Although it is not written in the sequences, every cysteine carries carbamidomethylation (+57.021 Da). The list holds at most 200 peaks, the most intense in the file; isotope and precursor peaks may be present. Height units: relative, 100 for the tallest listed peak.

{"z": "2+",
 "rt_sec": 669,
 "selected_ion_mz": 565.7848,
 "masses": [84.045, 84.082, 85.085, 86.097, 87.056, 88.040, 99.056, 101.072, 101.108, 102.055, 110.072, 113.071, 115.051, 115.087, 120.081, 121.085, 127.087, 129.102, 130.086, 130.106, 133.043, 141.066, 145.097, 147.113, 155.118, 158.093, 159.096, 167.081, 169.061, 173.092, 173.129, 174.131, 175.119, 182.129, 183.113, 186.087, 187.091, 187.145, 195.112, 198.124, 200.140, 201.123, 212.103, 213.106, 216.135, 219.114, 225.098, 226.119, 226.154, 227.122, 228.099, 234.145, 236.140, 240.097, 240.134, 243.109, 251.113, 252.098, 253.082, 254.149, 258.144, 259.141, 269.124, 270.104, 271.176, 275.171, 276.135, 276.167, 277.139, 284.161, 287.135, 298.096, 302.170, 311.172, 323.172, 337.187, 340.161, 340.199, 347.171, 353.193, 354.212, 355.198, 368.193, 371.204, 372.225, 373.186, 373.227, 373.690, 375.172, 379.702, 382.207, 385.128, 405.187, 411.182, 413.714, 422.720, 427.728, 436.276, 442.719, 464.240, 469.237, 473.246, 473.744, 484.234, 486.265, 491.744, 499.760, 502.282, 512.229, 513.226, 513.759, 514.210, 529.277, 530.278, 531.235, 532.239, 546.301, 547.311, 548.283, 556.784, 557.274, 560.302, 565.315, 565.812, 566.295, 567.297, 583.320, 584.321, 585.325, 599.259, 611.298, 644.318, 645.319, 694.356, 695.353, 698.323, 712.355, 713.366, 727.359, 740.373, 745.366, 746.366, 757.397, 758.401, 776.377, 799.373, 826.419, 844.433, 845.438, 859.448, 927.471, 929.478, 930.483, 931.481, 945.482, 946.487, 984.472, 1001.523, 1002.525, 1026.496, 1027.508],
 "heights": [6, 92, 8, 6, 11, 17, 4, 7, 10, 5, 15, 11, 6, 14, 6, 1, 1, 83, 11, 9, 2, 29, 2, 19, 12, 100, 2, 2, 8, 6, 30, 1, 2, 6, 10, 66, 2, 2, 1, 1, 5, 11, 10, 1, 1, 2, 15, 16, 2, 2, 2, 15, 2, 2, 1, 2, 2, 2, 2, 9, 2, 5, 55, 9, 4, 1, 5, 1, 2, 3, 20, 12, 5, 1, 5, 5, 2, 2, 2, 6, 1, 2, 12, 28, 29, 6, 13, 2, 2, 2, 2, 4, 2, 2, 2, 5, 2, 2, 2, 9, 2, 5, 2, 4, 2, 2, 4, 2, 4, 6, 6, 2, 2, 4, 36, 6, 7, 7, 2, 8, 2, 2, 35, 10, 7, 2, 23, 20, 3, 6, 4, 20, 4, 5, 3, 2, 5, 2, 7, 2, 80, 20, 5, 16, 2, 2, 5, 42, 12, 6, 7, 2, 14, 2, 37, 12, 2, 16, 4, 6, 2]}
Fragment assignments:
imm K-NH3: 84.082
imm K-NH3 isotope: 85.085
imm L/I: 86.097
a(1): 87.056
imm K: 101.108
imm H: 110.072
y(1)-H2O: 129.102
y(1)-NH3: 130.086
y(1)-H2O isotope: 130.106
imm C(cam): 133.043
internal AT-CO: 145.097
y(1): 147.113
a(2): 158.093
a(2) isotope: 159.096
b(2)-NH3: 169.061
internal AT: 173.092
internal TV-CO: 173.129
internal TV-CO isotope: 174.131
internal TV-H2O: 183.113
b(2): 186.087
b(2) isotope: 187.091
internal TV: 201.123
y(2)-H2O: 216.135
internal HS: 225.098
y(2): 234.145
a(3): 259.141
b(3)-H2O: 269.124
internal CH-CO: 270.104
internal TVT-H2O: 284.161
b(3): 287.135
internal CH: 298.096
internal TVT: 302.170
y(3)-H2O: 353.193
b(4)-H2O: 368.193
y(3): 371.204
y(6)++: 373.186
y(6)++ isotope: 373.690
internal TIC: 375.172
internal CHS: 385.128
internal ICH: 411.182
y(7)-H2O++: 413.714
y(7)++: 422.720
y(8)-H2O++: 464.240
b(5)-H2O: 469.237
y(8)++: 473.246
y(8)++ isotope: 473.744
y(9)-H2O++: 499.760
internal TICH: 512.229
y(4)-H2O: 513.226
y(4)-NH3: 514.210
y(4): 531.235
y(4) isotope: 532.239
parent-H2O++: 556.784
parent-NH3++: 557.274
y(5): 644.318
y(5) isotope: 645.319
y(6)-H2O: 727.359
y(6): 745.366
y(6) isotope: 746.366
y(7)-H2O: 826.419
y(7): 844.433
y(7) isotope: 845.438
y(8)-H2O: 927.471
y(8): 945.482
y(8) isotope: 946.487
Proposed peptides:
  NATVTICHSK [0.50]
  NATVTLCHSK [0.50]
These differ only by I and L, which have the same mass.
Measured neutral mass: 1129.555 Da
Probably co-isolated: KAAFQPNPQK/2 at m/z 564.81, with b(2) 200.140, b(3) 271.176, y(2) 275.171, y(3) 372.225, y(4) 486.265, b(5) 546.301, y(5) 583.320, b(7) 757.397, y(8) 929.478

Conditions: Taxonomy: Myxococcus xanthus DK 1622. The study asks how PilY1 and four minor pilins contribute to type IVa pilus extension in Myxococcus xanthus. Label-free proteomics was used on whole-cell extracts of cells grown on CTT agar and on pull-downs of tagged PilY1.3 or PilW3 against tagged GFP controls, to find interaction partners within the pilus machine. Sample details: strain: DK1622 derivative. Digestion protease: trypsin. Mass spectrometer used: Q Exactive.